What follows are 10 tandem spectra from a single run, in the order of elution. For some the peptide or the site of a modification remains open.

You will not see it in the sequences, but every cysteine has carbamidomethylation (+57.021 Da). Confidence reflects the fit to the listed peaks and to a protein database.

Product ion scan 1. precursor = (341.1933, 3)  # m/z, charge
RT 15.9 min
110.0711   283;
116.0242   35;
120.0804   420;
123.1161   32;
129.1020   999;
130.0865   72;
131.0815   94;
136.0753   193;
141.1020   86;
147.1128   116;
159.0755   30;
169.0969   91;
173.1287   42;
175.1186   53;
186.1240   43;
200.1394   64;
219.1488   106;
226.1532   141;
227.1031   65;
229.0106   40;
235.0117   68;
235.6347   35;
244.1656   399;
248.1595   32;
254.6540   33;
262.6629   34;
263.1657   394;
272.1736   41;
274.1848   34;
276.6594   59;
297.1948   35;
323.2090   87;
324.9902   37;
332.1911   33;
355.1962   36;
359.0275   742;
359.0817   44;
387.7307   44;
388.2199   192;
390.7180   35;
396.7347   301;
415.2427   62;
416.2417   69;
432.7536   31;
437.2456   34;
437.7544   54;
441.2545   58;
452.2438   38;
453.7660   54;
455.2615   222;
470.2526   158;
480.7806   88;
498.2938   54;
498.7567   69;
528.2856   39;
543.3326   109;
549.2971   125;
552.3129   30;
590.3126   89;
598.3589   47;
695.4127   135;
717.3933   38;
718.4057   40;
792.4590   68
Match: VAADIKYNK
Estimated probability: 70%
Annotation:
y1-18	129.1020
imm. Y	136.0753
b5	470.2526
y1	147.1128
y2^2+	131.0815
y1-17	130.0865
y4^2+	276.6594
b6	598.3589
b5-18	452.2438
y6^2+	390.7180
y4	552.3129

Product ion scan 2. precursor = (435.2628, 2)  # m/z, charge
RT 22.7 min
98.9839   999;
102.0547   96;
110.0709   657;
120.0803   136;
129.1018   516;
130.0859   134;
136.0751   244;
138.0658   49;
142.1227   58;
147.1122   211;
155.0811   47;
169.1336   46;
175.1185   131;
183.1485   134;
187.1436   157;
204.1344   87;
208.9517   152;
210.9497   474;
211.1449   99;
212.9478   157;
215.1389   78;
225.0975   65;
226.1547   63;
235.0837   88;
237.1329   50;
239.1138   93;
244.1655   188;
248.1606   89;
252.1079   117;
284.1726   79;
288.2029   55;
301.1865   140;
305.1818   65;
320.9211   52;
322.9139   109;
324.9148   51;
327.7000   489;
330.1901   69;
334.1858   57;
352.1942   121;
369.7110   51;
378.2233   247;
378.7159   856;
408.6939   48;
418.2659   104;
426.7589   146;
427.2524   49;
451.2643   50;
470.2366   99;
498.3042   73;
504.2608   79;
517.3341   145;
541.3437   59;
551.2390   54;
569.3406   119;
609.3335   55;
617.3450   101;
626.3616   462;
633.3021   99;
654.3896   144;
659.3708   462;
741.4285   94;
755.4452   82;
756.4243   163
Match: RVELAGPK
Estimated probability: 90%
Backbone bonds with an ion: 4 of 7 | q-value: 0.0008 | Residues the ladder does not order: R1-L4
Annotation:
y1-18	129.1018
b6	626.3616
y1	147.1122
y2	244.1655
y3	301.1865
y1-17	130.0859
b5	569.3406
imm. E	102.0547
b4	498.3042
y2-18	226.1547
a5	541.3437
b6-17	609.3335

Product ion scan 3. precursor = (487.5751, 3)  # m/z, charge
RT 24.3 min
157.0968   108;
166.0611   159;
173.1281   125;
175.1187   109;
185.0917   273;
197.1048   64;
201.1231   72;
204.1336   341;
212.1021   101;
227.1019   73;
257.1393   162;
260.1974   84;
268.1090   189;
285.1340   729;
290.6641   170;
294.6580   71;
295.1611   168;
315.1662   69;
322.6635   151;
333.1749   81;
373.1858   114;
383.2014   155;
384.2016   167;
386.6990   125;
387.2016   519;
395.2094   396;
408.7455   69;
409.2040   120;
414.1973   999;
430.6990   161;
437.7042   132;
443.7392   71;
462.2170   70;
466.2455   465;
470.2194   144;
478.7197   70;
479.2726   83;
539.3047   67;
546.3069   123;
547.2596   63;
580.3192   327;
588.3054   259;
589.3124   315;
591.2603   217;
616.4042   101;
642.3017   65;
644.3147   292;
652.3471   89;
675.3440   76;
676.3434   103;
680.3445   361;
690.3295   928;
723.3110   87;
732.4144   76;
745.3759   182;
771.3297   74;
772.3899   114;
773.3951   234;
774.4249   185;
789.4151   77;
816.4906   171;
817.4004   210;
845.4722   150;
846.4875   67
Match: GRPGPSAGHPQM[+15.9949]PR
Estimated probability: 90%
Backbone bonds with an ion: 4 of 13 | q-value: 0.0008 | Residues the ladder does not order: G1-G8, Q11-P13
Annotation:
parent-64^3+	466.2455
b8	680.3445
y5-64	580.3192
y5	644.3147
b9	817.4004
y5-64^2+	290.6641
y5^2+	322.6635
b9^2+	409.2040
y1	175.1187
a8	652.3471
b2-17	197.1048
y4	547.2596
Apparently also in the isolation window: FHVEEEGK (2+, m/z 487.73): y2 204.1336, b2 285.1340, y3 333.1749, b3 384.2016, y4 462.2170, y5 591.2603, y6 690.3295, b6 771.3297

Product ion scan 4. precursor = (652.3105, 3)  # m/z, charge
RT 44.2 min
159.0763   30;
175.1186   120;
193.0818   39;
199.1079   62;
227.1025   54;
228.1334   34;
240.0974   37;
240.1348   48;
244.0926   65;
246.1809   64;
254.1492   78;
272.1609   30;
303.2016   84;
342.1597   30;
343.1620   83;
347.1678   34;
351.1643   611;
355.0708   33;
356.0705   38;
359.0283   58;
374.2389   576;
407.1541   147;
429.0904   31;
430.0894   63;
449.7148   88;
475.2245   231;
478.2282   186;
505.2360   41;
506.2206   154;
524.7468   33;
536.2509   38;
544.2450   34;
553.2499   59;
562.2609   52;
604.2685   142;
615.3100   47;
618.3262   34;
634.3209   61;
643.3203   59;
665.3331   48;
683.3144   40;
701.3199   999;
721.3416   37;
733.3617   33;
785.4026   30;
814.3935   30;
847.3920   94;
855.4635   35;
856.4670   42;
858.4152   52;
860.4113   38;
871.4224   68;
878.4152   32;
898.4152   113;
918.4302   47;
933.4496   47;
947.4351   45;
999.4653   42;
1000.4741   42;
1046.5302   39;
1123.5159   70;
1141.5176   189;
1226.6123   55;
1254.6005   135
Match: GGTAGAHLGSSSTGLPEGAGDR
Estimated probability: 90%
Backbone bonds with an ion: 8 of 21 | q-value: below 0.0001 | Residues the ladder does not order: G1-L8, G9-T13, G18-A19, G20-D21
Annotation:
y7	701.3199
y7^2+	351.1643
y5	475.2245
b14	1141.5176
y10-17^2+	478.2282
y6	604.2685
b15	1254.6005
y1	175.1186
int. TGL-18	254.1492
b14-18	1123.5159
y9	871.4224
int. AGD	244.0926
int. PE-28	199.1079
a15	1226.6123
int. PE	227.1025
b14-18^2+	562.2609
b8	665.3331
y7-18	683.3144
y3	347.1678
b11-18	878.4152
y7-18^2+	342.1597
y8	814.3935
int. TGL	272.1609
int. GT	159.0763

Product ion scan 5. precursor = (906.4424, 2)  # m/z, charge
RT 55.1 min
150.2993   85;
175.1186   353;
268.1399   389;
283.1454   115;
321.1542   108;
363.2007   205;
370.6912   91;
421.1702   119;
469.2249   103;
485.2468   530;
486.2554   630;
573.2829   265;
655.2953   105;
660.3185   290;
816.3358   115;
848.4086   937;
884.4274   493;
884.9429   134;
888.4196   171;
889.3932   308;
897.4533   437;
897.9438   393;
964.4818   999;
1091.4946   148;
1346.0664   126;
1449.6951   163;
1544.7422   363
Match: [-17.0265]-QRPGSLVQDSTPAETSR
Estimated probability: 90%
Backbone bonds with an ion: 5 of 16 | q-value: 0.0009 | Residues the ladder does not order: Q1-R2, P3-V7, Q8-D9, S10-E14, T15-S16
Annotation:
b9	964.4818
y8	848.4086
b2	268.1399
y15	1544.7422
y1	175.1186
y3	363.2007
b14	1449.6951
y10	1091.4946

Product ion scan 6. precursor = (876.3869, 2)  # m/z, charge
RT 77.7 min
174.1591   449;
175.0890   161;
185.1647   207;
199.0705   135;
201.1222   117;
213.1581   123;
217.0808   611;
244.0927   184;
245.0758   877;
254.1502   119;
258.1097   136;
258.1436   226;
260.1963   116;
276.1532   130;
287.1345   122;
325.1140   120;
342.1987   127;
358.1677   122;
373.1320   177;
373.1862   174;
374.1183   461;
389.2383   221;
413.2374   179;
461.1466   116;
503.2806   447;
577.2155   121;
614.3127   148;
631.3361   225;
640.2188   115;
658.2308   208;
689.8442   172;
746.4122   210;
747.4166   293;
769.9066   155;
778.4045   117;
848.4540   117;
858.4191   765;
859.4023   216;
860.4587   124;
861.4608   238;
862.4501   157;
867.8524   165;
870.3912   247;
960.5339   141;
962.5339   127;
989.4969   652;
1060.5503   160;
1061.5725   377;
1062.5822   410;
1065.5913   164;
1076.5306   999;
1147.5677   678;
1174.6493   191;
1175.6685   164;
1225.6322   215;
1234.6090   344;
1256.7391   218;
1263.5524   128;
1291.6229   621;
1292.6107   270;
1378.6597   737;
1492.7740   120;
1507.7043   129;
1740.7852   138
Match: DEESGSASNPFQNLEK
Estimated probability: 99%
Backbone bonds with an ion: 12 of 15 | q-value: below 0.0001 | Residues the ladder does not order: D1-E2, N9-P10, E15-K16
Annotation:
y9	1076.5306
b2	245.0758
y7-17	858.4191
y13	1378.6597
y10	1147.5677
y8	989.4969
y12	1291.6229
a2	217.0808
b3	374.1183
y4	503.2806
y11	1234.6090
y2-18	258.1436
y5	631.3361
y3	389.2383
b7-18	658.2308
int. PFQ	373.1862
y13^2+	689.8442
y5-17	614.3127
y2	276.1532
y14	1507.7043
y6	778.4045
b4	461.1466

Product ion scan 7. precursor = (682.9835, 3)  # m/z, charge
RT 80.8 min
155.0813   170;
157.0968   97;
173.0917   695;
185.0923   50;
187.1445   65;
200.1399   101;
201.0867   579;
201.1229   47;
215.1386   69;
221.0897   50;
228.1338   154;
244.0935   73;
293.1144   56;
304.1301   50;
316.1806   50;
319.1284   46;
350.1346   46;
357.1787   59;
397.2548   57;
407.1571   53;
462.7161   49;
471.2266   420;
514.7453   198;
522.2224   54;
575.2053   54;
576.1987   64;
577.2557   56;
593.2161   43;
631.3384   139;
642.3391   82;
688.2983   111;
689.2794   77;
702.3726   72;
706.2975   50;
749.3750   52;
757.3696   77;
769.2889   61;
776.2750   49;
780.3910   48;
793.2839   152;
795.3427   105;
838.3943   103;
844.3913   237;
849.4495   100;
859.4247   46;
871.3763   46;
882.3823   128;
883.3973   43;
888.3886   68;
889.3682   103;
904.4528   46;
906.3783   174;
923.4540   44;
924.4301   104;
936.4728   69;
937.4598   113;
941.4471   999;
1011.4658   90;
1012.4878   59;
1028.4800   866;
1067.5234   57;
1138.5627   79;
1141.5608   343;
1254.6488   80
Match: AEEGYENLLSPSDMNHLK
Estimated probability: 99%
Backbone bonds with an ion: 11 of 17 | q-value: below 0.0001 | Residues the ladder does not order: A1-E2, G4-Y5, E6-N7, M14-N15, H16-K18
Annotation:
y8	941.4471
y9	1028.4800
a2	173.0917
b2	201.0867
y8^2+	471.2266
y10	1141.5608
y7	844.3913
y9^2+	514.7453
b8	906.3783
int. NL	228.1338
y8-17	924.4301
b8-17	889.3682
int. NL-28	200.1399
int. SP-28	157.0968
y9-17	1011.4658
y5	642.3391
y11	1254.6488
y6	757.3696
int. EN	244.0935
int. ENL	357.1787
y3	397.2548
int. YE	293.1144
int. YEN	407.1571
y13^2+	749.3750
int. GY	221.0897
int. SP	185.0923
b7-17	776.2750
y8-17^2+	462.7161
int. LS	201.1229
int. EGY	350.1346
y15^2+	859.4247
y8-18	923.4540

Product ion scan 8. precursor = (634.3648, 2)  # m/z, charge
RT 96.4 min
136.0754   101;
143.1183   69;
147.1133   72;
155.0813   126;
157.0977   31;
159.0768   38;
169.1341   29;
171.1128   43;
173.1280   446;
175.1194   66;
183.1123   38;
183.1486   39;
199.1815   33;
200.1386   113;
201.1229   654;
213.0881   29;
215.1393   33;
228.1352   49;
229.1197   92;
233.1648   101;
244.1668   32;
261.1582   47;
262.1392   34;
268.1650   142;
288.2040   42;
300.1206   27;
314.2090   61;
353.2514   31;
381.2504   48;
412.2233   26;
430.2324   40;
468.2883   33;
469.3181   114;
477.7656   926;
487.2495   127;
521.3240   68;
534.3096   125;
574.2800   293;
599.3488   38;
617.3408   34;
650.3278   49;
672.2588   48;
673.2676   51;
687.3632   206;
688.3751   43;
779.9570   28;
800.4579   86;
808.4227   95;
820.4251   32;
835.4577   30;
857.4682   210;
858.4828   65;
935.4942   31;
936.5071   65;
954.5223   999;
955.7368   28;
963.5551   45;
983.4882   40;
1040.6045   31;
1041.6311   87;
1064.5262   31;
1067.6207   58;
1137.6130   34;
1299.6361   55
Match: SLLPGLLSGPADK
Estimated probability: 99%
Backbone bonds with an ion: 10 of 12 | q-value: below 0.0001 | Residues the ladder does not order: S1-L2, P10-A11
Annotation:
y10	954.5223
y10^2+	477.7656
b2	201.1229
a2	173.1280
y6	574.2800
y9	857.4682
y7	687.3632
int. LPG	268.1650
y5	487.2495
int. PG	155.0813
y11^2+	534.3096
y8	800.4579
y1	147.1133
int. GL-28	143.1183
y10-18	936.5071
b3	314.2090
y11	1067.6207
int. LLPG	381.2504
int. GL	171.1128
y4	430.2324
b2-18	183.1123
y2	262.1392
b5	468.2883
y4-18	412.2233

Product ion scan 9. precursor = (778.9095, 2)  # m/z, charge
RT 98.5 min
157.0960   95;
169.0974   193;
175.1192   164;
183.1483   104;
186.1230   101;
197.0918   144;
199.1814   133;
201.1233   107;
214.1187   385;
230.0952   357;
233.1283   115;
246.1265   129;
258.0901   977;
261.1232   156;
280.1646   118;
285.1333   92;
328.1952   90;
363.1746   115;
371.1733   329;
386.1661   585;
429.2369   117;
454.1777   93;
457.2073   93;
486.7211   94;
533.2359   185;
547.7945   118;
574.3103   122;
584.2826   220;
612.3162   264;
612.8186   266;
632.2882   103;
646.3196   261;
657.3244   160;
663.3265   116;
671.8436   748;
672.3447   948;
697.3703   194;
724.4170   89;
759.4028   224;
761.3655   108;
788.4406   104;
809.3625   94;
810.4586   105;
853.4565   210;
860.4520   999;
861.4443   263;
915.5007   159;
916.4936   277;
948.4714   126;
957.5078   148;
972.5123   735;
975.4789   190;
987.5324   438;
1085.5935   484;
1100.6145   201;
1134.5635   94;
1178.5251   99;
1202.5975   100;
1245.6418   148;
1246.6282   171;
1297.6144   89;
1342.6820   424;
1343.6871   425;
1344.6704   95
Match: SPSNALAQTLNWVR
Estimated probability: 90%
Backbone bonds with an ion: 7 of 13 | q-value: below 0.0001 | Residues the ladder does not order: S1-N4, T9-L10, N11-V13
Annotation:
b4	386.1661
y8	987.5324
y7	916.4936
y9	1100.6145
y1	175.1192
y4	574.3103
y6	788.4406
a2	157.0960
b5	457.2073

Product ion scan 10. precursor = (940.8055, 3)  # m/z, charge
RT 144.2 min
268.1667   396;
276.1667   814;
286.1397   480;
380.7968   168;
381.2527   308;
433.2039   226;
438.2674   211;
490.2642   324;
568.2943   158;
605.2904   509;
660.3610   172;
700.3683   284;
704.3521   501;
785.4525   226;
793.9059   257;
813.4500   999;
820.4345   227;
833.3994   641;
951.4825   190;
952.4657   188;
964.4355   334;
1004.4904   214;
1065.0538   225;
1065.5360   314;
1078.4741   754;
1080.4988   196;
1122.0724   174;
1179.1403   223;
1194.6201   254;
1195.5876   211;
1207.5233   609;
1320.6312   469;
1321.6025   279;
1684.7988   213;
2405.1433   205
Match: EGVFPGLIPILNSYLENMEVDVDTR
Estimated probability: 99%
Backbone bonds with an ion: 13 of 24 | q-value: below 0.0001 | Residues the ladder does not order: E1-V3, P5-L7, P9-Y14, V22-D23, T24-R25
Annotation:
b8	813.4500
y2	276.1667
y9	1078.4741
y7	833.3994
y10	1207.5233
y5	605.2904
y6	704.3521
b3	286.1397
y11	1320.6312
int. PGL	268.1667
y8	964.4355
y4	490.2642
int. PGLI	381.2527
b7	700.3683
y21^2+	1194.6201
b4	433.2039
a8	785.4525
y17^2+	1004.4904

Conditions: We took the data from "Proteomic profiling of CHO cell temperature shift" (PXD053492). The material is from Cricetulus griseus. Conditions of this sample: strain: CHO-K1 (monoclonal antibody producing); material: cells; medium: SFM-II; treatment: temperature shift to 31 °C. Digest: trypsin. The spectra come from Orbitrap Eclipse, and fragmentation was by HCD.